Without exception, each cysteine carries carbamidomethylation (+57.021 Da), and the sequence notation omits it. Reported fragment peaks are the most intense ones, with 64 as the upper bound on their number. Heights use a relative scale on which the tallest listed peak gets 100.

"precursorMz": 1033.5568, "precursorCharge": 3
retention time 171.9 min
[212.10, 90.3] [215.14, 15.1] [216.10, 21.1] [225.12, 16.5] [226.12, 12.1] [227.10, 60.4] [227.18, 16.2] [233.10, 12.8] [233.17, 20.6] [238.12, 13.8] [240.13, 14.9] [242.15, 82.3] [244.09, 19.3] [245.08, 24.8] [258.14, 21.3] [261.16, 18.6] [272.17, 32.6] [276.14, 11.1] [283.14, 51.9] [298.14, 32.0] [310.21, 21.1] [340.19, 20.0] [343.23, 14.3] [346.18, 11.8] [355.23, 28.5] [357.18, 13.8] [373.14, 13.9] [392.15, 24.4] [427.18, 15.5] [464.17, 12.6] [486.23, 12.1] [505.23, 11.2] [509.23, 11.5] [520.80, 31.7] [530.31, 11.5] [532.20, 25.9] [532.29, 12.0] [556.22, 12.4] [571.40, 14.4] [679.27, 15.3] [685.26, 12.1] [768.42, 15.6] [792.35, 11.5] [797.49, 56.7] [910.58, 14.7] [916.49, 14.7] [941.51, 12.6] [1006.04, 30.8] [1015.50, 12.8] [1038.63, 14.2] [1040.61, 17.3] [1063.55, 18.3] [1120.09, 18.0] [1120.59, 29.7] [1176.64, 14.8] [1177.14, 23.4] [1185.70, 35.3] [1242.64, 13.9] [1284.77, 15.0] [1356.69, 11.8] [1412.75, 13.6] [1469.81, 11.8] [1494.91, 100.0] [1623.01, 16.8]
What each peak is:
571.40 → y(5)+
797.49 → y(7)+
910.58 → y(8)+
1038.63 → y(9)+
1185.70 → y(10)+
1284.77 → y(11)+
1494.91 → y(13)+
1623.01 → y(14)+
212.10 → b(2)+
283.14 → b(3)+
509.23 → b(5)+
1356.69 → b(25)++
298.14 → APE internal
310.21 → PLV internal
340.19 → IPE internal
427.18 → PEAE internal
Shortlist:
1. PNAPEPSPEAEEEVKPLVFQIPELAVLR (very likely)
Chemical formula: C141H224N34O44; Monoisotopic mass: 3097.6336 Da; Error: +4.8 ppm; Intensity explained: 36%; Bond coverage: 12 of 27; From protein: Radial spoke head protein 9 homolog (RSP9, Q27YU5); Position in protein: 127-154; Protein's organism: Chlamydomonas reinhardtii; Peptide ends: one end was not made by the enzyme; Order not fixed by the main ion series: P1-N2, P4-E5, P6-V14, P16-L17, P22-E23, L24-A25, V26-R28

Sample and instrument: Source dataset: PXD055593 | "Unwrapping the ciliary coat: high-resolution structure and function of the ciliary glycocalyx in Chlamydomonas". Derived from Chlamydomonas reinhardtii. Sample conditions: strain: M32; genotype: wild type; material: isolated cilia. The protease here was trypsin. Mass spectrometer Q Exactive HF, fragmentation HCD.